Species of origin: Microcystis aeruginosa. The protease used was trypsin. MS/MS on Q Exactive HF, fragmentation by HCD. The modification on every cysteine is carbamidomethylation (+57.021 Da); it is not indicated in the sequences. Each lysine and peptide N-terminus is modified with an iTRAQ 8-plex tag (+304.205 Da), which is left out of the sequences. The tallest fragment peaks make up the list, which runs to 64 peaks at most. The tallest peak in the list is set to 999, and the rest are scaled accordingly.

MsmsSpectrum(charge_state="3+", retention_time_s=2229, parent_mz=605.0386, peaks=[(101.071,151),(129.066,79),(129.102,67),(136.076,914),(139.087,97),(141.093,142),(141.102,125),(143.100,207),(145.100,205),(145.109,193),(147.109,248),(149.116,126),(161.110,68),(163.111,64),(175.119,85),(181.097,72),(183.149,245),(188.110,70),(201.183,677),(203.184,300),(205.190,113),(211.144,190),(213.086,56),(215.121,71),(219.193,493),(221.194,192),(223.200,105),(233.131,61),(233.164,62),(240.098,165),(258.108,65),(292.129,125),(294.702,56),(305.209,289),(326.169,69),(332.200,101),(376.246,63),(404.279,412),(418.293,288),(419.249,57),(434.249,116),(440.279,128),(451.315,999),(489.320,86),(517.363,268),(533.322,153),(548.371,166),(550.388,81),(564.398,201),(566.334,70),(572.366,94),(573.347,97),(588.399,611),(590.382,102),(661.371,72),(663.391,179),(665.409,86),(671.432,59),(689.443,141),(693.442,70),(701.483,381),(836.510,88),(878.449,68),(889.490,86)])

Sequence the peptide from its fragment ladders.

The uncharged mass of the precursor at m/z 605.0386 (3+) is 1812.094 Da.

Starting from water plus a proton (19.018), the y series reads from the C-terminus:
y1 451.315: +432.297 = K(+304.21)
y2 564.398: +113.083 = L/I
y3 693.442: +129.044 = E
The gap from the last y ion to the whole peptide (MH+) is 1119.66, which corresponds to a gap, left open

The b ladder begins at 1.007 (a proton) and is read from the N-terminus:
b1 404.279: +403.272 = V with the terminal +304.21
b2 517.363: +113.084 = L/I
b3 588.399: +71.036 = A
b4 701.483: +113.084 = L/I

From b 701.483, y 693.442 and the neutral mass: 419.18 = a gap, left open

Reading, N- to C-terminus: VLAL<419.18>ELK (unresolved stretches are given as masses). Leu and Ile weigh the same, so both are written L.

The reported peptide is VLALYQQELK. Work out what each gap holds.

419.18 = YQQ (calculated 419.180)
Whole peptide: calculated 1812.097 Da, measured 1812.094.

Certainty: confident
Fragment assignments: 101.071 = immonium Q, 136.076 = immonium Y, 305.209 = cleaved tag, 404.279 = b1, 451.315 = y1, 517.363 = b2, 564.398 = y2, 588.399 = b3, 693.442 = y3, 701.483 = b4